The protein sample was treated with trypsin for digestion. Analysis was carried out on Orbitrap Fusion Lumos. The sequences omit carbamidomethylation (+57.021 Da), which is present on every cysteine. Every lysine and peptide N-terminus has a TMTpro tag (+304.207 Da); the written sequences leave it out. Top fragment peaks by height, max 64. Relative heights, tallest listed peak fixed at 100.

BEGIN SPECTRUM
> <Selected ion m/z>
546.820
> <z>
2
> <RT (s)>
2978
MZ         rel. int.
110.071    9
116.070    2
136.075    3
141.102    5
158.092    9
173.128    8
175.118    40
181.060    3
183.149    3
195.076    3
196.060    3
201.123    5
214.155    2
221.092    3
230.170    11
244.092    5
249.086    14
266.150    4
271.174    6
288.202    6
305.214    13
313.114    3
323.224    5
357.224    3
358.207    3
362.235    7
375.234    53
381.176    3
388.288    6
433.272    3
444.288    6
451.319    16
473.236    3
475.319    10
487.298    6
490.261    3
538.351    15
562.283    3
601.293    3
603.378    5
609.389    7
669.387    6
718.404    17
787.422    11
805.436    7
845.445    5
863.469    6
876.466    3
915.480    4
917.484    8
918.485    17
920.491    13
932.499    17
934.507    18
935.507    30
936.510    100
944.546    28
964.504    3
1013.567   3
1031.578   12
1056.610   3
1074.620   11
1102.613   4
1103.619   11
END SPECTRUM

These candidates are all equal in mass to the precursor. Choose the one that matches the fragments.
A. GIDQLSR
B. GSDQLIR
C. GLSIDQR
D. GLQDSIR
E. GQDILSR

D, i.e. GLQDSIR.

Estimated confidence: almost certain
Fragment matches: y1-NH3 at 158.09 | y1 at 175.12 | y2-NH3 at 271.17 | y2 at 288.20 | whole tag at 305.21 | y3-H2O at 357.22 | y3-NH3 at 358.21 | b1 at 362.24 | y3 at 375.23 | y4-NH3 at 473.24 | b2 at 475.32 | y4 at 490.26 | y5-NH3 at 601.29 | b3 at 603.38 | b4 at 718.40 | b5-H2O at 787.42 | b5 at 805.44